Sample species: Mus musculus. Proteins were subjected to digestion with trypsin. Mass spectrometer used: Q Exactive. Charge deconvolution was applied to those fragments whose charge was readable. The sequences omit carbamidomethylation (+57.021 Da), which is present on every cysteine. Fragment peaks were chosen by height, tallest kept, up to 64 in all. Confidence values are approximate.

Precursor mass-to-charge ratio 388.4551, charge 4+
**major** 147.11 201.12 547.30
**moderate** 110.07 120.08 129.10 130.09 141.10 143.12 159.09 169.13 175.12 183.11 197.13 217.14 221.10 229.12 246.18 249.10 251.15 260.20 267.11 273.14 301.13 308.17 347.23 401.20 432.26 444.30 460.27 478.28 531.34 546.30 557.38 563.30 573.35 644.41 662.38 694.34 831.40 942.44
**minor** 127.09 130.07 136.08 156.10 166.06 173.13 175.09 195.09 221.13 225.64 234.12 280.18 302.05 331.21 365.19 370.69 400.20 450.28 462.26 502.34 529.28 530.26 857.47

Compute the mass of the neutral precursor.
1549.791 Da, calculated as (m/z − 1.00728) × 4.

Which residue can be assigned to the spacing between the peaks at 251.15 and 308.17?
Observed 57.02, residue mass 57.02, matched to glycine (G).

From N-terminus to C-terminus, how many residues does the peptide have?
14 amino acid residues.

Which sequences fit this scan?
LHGLGLEHMTDSLK
ID confidence: very strong, 99%
Close rivals: none

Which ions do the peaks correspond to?
110.07	imm H
129.10	y1-H2O
130.09	y1-NH3
147.11	y1
251.15	b2
260.20	y2
280.18	a3
308.17	b3
347.23	y3
365.19	internal HGLG
450.28	a5
460.27	b5-H2O
462.26	y4
478.28	b5
563.30	y5
573.35	b6-H2O
694.34	y6
831.40	y7
857.47	b8
942.44	y8-H2O